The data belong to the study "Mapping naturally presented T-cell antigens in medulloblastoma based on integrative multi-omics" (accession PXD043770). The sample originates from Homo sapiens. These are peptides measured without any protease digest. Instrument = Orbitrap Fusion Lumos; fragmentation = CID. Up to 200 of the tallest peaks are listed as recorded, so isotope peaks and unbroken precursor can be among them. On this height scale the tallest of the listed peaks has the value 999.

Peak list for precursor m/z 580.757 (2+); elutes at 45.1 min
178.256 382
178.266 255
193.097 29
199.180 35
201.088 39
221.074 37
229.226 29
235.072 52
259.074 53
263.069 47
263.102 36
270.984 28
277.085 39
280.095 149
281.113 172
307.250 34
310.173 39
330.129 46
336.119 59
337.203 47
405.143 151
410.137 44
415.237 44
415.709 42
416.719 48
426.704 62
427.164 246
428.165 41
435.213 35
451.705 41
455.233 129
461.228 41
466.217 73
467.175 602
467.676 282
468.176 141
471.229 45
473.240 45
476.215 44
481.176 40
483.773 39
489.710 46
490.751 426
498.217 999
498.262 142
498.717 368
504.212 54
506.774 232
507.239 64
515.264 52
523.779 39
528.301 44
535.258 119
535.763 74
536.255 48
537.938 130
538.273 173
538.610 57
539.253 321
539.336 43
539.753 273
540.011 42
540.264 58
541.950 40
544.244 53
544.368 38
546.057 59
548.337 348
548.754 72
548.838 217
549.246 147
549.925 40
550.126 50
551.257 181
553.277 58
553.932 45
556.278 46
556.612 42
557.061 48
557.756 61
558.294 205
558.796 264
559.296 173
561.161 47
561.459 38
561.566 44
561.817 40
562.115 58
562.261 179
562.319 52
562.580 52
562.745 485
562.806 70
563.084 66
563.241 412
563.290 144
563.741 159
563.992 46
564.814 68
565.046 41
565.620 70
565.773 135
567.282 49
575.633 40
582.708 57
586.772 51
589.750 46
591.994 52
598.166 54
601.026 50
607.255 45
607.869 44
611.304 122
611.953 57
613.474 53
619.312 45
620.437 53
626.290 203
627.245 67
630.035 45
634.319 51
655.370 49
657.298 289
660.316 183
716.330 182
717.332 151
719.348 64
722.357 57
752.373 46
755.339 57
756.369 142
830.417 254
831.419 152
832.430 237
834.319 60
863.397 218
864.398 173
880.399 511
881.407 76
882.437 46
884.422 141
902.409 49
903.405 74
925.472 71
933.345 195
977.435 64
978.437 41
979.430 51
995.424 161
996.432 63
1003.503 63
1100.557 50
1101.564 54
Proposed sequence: M[Oxidation]EQVRGYDF
ID confidence: very strong
Molecular formula: C50H73N13O17S | Cleavages seen: 7 of 8 | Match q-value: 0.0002
Fragment annotation:
ion	m/z
b2-H2O	259.074
y2-H2O	263.102
b2	277.085
y2	281.113
int. GYD	336.119
b3	405.143
a4	476.215
b8²⁺	498.217
b8²⁺ iso1	498.717
b4	504.212
y8²⁺	507.239
precursor-CH4SO²⁺	548.754
y5	657.298
b5	660.316
y6	756.369
b7	880.399
b7 iso1	881.407
y7	884.422
b8	995.424
b8 iso1	996.432